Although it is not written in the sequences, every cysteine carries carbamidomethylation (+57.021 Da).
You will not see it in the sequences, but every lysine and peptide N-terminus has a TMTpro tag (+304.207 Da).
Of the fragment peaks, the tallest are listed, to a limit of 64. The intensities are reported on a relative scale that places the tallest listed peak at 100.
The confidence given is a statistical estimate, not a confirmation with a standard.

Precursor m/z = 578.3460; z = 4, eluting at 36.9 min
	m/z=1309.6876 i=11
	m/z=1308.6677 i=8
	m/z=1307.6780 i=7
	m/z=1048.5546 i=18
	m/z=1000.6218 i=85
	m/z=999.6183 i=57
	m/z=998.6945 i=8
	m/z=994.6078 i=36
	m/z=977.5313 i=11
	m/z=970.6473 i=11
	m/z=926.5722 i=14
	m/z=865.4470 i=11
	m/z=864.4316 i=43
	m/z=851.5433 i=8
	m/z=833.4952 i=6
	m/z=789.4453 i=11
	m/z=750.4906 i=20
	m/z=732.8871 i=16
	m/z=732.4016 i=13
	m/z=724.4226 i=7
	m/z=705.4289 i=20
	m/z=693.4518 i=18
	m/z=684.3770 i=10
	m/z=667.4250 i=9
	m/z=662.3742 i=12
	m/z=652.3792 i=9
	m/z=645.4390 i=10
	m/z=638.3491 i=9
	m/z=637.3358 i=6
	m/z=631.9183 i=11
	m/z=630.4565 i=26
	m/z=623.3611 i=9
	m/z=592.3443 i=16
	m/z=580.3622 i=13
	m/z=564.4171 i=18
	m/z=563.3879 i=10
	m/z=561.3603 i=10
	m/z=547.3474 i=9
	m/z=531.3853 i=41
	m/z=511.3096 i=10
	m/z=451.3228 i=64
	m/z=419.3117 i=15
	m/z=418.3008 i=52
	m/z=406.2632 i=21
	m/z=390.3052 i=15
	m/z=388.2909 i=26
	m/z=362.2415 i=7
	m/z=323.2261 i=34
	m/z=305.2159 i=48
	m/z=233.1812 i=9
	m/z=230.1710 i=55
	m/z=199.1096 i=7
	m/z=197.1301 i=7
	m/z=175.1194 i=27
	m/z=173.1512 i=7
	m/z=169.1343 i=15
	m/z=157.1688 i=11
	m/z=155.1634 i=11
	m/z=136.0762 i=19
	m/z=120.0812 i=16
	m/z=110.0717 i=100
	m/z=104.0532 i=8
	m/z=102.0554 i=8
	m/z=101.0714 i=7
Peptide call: IEDSDLAHKLEK (0.99)
Theoretical neutral mass: 2309.3412 Da
Bond coverage: 10 of 11
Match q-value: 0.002
Source protein: RUN domain-containing protein 3B (Rundc3b, Q6PDC0)
Measured neutral mass: 2309.355 Da
Residues whose order the peaks leave open: S4-D5
Ion assignments: immonium E (102.0554), immonium H (110.0717), whole tag (305.2159), a1+ (390.3052), b1+ (418.3008), y1+ (451.3228), b2+ (547.3474), y4++ (563.3879), y2+ (580.3622), y5++ (631.9183), b3+ (662.3742), y6++ (667.4250), y3+ (693.4518), b5+ (864.4316), b6+ (977.5313), b7+ (1048.5546)

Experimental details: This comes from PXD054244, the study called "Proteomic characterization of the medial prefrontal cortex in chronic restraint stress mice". In terms of species, the sample is from Mus musculus. The sample: material: medial prefrontal cortex. Enzyme used for proteolysis: trypsin. Analysis was carried out on Orbitrap Fusion Lumos.